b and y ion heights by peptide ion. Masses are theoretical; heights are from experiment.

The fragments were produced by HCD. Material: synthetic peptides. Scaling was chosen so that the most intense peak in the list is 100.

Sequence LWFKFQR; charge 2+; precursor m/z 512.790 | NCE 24
175.119[4](y1) 300.171[46](b2) 303.178[3](y2) 363.208[17](y5++)
447.239[6](b3) 450.246[19](y3) 456.248[41](y6++) 578.341[24](y4)
722.402[1](b5) 725.409[100](y5) 850.461[2](b6) 911.489[6](y6)

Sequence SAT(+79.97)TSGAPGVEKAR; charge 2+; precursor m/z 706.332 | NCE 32
159.076[12](b2) 175.119[7](y1) 246.156[3](y2) 340.090[5](b3)
374.251[6](y3) 378.722[7](y7++) 442.751[2](y9++) 486.267[6](y10++)
503.294[7](y4) 536.791[7](y11++) 602.362[2](y5) 627.298[4](y12++)
659.383[5](y6) 756.436[100](y7) 827.473[11](y8) 884.495[36](y9)
971.527[46](y10) 1072.575[13](y11)

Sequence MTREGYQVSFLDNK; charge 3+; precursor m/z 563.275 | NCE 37
131.081[2](y2++) 147.113[31](y1) 233.095[5](b2) 261.156[94](y2)
318.671[2](y5++) 369.666[3](b6++) 376.183[65](y3) 389.197[12](b3)
433.695[5](b7++) 483.229[2](b8++) 489.267[56](y4) 518.239[6](b4)
575.261[33](b5) 636.335[37](y5) 723.367[92](y6) 738.324[81](b6)
778.889[2](y13++) 822.436[26](y7) 866.383[100](b7) 965.451[6](b8)
1052.483[5](b9)

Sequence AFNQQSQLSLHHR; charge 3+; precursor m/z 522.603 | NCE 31
175.119[28](y1) 219.113[37](b2) 225.122[5](y3++) 281.664[2](y4++)
312.178[38](y2) 325.180[8](y5++) 333.156[7](b3) 381.722[9](y6++)
445.751[4](y7++) 449.237[38](y3) 461.214[3](b4) 489.267[42](y8++)
553.297[28](y9++) 562.321[18](y4) 589.273[2](b5) 617.326[22](y10++)
649.353[50](y5) 674.347[100](y11++) 747.882[7](y12++) 762.437[28](y6)
890.495[13](y7) 977.528[26](y8) 1105.586[13](y9)

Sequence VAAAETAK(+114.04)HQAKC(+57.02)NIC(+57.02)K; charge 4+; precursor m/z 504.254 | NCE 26
147.113[3](y1) 171.113[21](b2) 242.150[2](b3) 307.143[1](y2)
447.220[1](y7++) 491.247[2](y11+++) 494.249[3](b13+++) 511.250[2](y8++)
524.929[5](y12+++) 534.270[3](y4) 567.943[8](y13+++) 579.779[3](y9++)
591.623[23](y14+++) 614.314[2](b7) 615.302[100](y15+++) 638.981[66](y16+++)
700.848[3](y10++) 736.366[6](y11++) 786.890[10](y12++) 851.412[6](y13++)
886.930[4](y14++)

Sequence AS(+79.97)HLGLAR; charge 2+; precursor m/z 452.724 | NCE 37
175.119[23](y1) 246.156[5](y2) 333.706[6](y6++) 359.240[5](y3)
416.262[100](y4) 529.346[79](y5) 666.405[2](y6)

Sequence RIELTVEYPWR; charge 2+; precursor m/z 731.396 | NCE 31
175.119[72](y1) 399.235[37](b3) 421.243[7](b7++) 458.251[25](y3)
613.367[6](b5) 621.314[92](y4) 712.435[8](b6) 841.478[100](b7)
849.425[11](y6) 950.473[17](y7) 1004.541[83](b8) 1063.557[27](y8)
1192.600[25](y9) 1287.673[36](b10) 1305.684[27](y10)

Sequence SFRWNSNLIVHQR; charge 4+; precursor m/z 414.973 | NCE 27
175.119[10](y1) 196.108[2](b3++) 220.622[17](y3++) 235.108[5](b2)
270.156[23](y4++) 289.148[1](b4++) 303.178[17](y2) 326.698[18](y5++)
383.240[23](y6++) 389.685[3](b6++) 391.209[14](b3) 440.236[58](y3)
474.929[17](y11+++) 483.778[12](y8++) 503.249[1](b8++) 523.951[9](y12+++)
539.305[100](y4) 540.799[3](y9++) 577.288[9](b4) 652.389[37](y5)
691.331[15](b5) 765.473[6](y6) 778.363[4](b6) 892.406[4](b7)
966.548[1](y8) 1005.490[2](b8)

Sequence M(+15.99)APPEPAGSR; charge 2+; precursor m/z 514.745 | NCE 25
219.080[10](b2) 316.133[2](b3) 357.182[1](y7++) 405.709[100](y8++)
487.262[3](y5) 713.358[6](y7) 810.410[24](y8)

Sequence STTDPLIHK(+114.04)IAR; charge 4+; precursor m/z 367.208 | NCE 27
175.119[8](y1) 189.087[45](b2) 246.156[12](y2) 301.193[2](y4++)
354.557[45](y8+++) 359.240[20](y3) 369.722[51](y5++) 392.900[1](y9+++)
405.162[8](b4) 426.264[49](y6++) 482.806[27](y7++) 502.214[6](b5)
531.333[100](y8++) 554.293[1](b9++) 588.846[13](y9++) 601.378[32](y4)
615.298[2](b6) 639.370[4](y10++) 646.354[2](b11++) 738.437[34](y5)
851.521[17](y6) 964.605[4](y7)

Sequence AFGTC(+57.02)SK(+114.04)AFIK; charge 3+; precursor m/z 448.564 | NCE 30
147.113[90](y1) 204.136[79](y3++) 219.113[34](b2) 260.197[40](y2)
407.265[32](y3) 478.302[44](y4) 484.255[51](y7++) 534.779[30](y8++)
563.290[27](y9++) 636.824[11](y10++) 720.440[28](y5) 807.472[100](y6)
866.383[9](b7) 967.503[58](y7)

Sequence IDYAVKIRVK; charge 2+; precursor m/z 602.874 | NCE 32
147.113[15](y1) 229.118[36](b2) 246.181[4](y2) 322.234[4](y5++)
371.769[12](y6++) 392.182[40](b3) 402.282[15](y3) 407.287[21](y7++)
463.219[19](b4) 480.287[10](b8++) 488.819[89](y8++) 515.366[46](y4)
529.821[3](b9++) 546.332[59](y9++) 562.287[5](b5) 643.461[100](y5)
742.530[79](y6) 803.466[2](b7) 813.567[69](y7) 976.630[35](y8)
1091.657[26](y9)